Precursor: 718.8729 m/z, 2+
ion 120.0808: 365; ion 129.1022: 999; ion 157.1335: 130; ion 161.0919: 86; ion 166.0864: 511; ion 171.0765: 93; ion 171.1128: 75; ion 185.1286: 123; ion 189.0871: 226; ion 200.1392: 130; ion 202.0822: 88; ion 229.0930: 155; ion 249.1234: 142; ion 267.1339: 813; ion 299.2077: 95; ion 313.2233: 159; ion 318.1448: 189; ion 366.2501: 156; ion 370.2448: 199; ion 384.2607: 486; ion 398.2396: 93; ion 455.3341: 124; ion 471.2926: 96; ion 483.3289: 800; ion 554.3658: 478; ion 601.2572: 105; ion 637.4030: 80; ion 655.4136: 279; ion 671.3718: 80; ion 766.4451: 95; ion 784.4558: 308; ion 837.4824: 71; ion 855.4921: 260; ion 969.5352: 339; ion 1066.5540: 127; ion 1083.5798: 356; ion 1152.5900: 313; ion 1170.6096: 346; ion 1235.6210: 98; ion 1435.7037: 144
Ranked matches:
1. LAKAVATEANNSTF [99%]
Monoisotopic mass: 1435.7307 Da
Residues whose order the peaks leave open: L1-A2
Assignments:
* 120.0808 = immonium F
* 157.1335 = a2+
* 161.0919 = int ST-CO
* 166.0864 = y1+
* 171.0765 = int ST-H2O
* 171.1128 = int AV
* 185.1286 = b2+
* 189.0871 = int ST
* 200.1392 = int AK
* 202.0822 = int NS
* 229.0930 = int NN
* 249.1234 = y2-H2O+
* 267.1339 = y2+
* 299.2077 = int KAV
* 313.2233 = b3+
* 366.2501 = b4-H2O+
* 370.2448 = int AKAV
* 384.2607 = b4+
* 455.3341 = a5+
* 483.3289 = b5+
* 554.3658 = b6+
* 637.4030 = b7-H2O+
* 655.4136 = b7+
* 766.4451 = b8-H2O+
* 784.4558 = b8+
* 837.4824 = b9-H2O+
* 855.4921 = b9+
* 969.5352 = b10+
* 1066.5540 = b11-NH3+
* 1083.5798 = b11+
* 1152.5900 = b12-H2O+
* 1170.6096 = b12+

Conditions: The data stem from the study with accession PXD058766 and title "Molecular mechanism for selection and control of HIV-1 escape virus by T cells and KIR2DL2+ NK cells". Species in the dataset: Homo sapiens and Human immunodeficiency virus 1. The sample: strain: CD4.221-C*12:02; material: B lymphoblastoid cells; treatment: HIV-1 NL4-3 PolV472A infection; genotype: virus Pol V472A mutant; time: 3 days post infection; extract: HLA class I peptides (W6/32 immunoprecipitation); fraction: odd fraction pool. No protease digestion was performed before the peptides were measured. Spectrometer: Q Exactive HF.